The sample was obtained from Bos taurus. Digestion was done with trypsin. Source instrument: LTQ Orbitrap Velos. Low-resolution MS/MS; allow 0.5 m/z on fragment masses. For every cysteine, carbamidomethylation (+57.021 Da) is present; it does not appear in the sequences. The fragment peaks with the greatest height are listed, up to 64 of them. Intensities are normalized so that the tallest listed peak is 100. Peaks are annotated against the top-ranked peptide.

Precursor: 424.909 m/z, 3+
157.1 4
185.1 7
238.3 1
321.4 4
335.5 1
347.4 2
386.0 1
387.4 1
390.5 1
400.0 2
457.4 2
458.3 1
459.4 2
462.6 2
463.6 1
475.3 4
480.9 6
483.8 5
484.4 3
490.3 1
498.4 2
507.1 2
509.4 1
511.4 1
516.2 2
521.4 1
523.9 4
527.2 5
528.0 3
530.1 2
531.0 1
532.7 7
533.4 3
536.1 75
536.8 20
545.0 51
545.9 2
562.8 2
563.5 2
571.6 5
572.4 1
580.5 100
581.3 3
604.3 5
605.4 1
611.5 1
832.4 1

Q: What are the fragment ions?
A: 185.1 = b2, 347.4 = y3, 475.3 = y4, 480.9 = y8(2+), 545.0 = y9(2+), 580.5 = y10(2+), 604.3 = y5, 605.4 = y5+i

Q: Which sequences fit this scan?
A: IAQKDIEQSIK (secure, 99%)

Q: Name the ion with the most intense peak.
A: The peak at m/z 580.5 comes from y10(2+), that is, the last 10 residues (AQKDIEQSIK), charge 2+.

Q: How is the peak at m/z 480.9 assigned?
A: The peak at m/z 480.9 belongs to y8(2+), i.e. the last 8 residues (KDIEQSIK), charge 2+.

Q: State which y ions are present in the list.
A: y3, y4, y5, y8, y9 and y10.

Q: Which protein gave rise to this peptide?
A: Annexin A4 (ANXA4, P13214), residues 215 to 225.